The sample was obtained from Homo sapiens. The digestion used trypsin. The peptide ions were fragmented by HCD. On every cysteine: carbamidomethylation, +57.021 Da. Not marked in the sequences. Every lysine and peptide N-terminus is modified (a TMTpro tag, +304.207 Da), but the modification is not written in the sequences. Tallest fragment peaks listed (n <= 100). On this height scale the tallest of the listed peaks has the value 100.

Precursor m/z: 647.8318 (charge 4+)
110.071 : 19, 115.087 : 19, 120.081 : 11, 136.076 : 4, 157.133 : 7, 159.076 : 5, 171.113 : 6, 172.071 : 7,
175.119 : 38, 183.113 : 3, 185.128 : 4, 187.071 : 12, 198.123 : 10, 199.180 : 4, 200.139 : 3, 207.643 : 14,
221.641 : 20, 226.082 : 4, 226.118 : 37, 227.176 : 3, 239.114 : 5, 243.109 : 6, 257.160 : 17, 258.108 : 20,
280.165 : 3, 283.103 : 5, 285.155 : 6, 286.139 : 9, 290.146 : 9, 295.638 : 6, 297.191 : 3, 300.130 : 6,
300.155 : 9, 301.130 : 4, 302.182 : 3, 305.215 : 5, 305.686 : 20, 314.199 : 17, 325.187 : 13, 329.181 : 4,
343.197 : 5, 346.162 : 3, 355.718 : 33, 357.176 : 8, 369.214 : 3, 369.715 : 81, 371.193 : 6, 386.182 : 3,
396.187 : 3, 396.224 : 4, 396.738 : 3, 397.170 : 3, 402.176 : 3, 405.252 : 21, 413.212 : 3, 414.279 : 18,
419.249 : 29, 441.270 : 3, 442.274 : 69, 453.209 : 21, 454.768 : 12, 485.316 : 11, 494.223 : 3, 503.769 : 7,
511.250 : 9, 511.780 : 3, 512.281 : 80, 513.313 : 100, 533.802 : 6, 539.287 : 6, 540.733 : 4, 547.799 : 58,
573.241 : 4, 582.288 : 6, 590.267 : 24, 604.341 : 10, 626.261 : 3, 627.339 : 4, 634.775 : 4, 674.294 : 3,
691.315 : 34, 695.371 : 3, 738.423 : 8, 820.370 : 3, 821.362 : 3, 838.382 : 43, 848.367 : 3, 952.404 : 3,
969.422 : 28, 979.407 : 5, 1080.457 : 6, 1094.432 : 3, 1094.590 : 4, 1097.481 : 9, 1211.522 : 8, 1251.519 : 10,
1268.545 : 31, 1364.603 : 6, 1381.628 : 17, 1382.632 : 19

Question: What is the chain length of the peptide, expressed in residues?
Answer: The peptide has 20 residues.

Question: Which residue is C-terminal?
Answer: R, that is, arginine.

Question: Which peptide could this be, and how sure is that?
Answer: HAPQVADAILGNQMFTHYDR
Assignment confidence: 0.99
Alternatives: none found

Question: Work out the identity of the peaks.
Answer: 513.313: b_2; 369.715: b_4(2+); 512.281: b_7(2+); 442.274: b_1; 547.799: b_8(2+); 838.382: y_6; 175.119: y_1; 226.118: int. PQ; 691.315: y_5; 1268.545: y_10; 419.249: b_5(2+); 969.422: y_7; 590.267: y_4; 453.209: y_3; 258.108: int. ADA; 221.641: b_1(2+); 305.686: b_3(2+); 1382.632: y_11+i; 110.071: imm H; 414.279: a_1; 257.160: b_2(2+); 1381.628: y_11; 325.187: int. PQV; 454.768: b_6(2+); 187.071: int. AD; 120.081: imm F; 485.316: a_2; 604.341: b_9(2+); 198.123: int. PQ-CO; 1251.519: y_10-NH3; 286.139: int. VAD; 290.146: y_2; 1097.481: y_8; 300.155: int. DAI; 511.250: int. PQVAD; 738.423: b_4; 1211.522: y_9; 357.176: int. VADA; 503.769: b_7-NH3(2+); 157.133: int. AI-CO; 172.071: int. GN; 582.288: int. PQVADA; 300.130: int. GNQ; 1364.603: y_11-NH3; 539.287: b_8-NH3(2+); 371.193: int. ADAI; 285.155: int. LGN; 1080.457: y_8-NH3; 243.109: int. NQ; 295.638: y_4(2+); 171.113: int. VA; 305.215: cleaved tag; 239.114: int. TH; 159.076: int. AD-CO; 136.076: imm Y; 573.241: y_4-NH3; 396.224: int. APQV; 634.775: y_10(2+); 301.130: int. HY; 1094.590: b_8; 185.128: int. AI; 199.180: int. IL-CO; 540.733: y_8-NH3(2+); 346.162: y_5(2+); 674.294: y_5-NH3; 821.362: y_6-NH3; 413.212: int. LGNQ; 626.261: y_10-NH3(2+); 820.370: y_6-H2O; 402.176: int. THY; 227.176: int. IL; 386.182: int. FTH; 952.404: y_7-NH3

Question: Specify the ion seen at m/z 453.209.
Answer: At m/z 453.209 the ion is y_3, which denotes the last 3 residues (YDR), charge 1+.

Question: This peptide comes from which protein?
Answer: Clathrin heavy chain 1 (CLTC, Q00610), residues 591 to 610.